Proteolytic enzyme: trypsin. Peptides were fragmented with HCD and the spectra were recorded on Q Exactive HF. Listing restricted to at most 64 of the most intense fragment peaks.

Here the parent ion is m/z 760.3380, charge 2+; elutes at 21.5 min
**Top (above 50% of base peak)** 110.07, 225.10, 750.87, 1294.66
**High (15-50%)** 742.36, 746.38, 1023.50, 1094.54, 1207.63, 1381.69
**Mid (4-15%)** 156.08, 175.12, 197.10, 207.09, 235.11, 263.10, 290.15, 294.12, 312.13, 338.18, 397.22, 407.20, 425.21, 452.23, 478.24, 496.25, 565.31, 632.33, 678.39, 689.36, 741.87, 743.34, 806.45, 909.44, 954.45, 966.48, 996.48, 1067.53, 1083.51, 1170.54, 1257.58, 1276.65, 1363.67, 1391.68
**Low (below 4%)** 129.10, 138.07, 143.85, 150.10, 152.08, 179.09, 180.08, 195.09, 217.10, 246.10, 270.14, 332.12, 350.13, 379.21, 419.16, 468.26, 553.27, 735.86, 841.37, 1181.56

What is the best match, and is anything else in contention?
N[Deamidated]FSSSSYGGPSSVSR (prob. 98%)

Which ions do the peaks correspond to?
175.12: y(1)
235.11: a(2)
263.10: b(2)
332.12: b(3)-H2O
350.13: b(3)
419.16: b(4)-H2O
632.33: y(6)
689.36: y(7)
746.38: y(8)
909.44: y(9)
996.48: y(10)
1083.51: y(11)
1170.54: y(12)
1257.58: y(13)

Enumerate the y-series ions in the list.
y1, y6, y7, y8, y9, y10, y11, y12 and y13.

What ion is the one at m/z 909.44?
Assignment for m/z 909.44: y(9), i.e. the last 9 residues (YGGPSSVSR), charge 1+.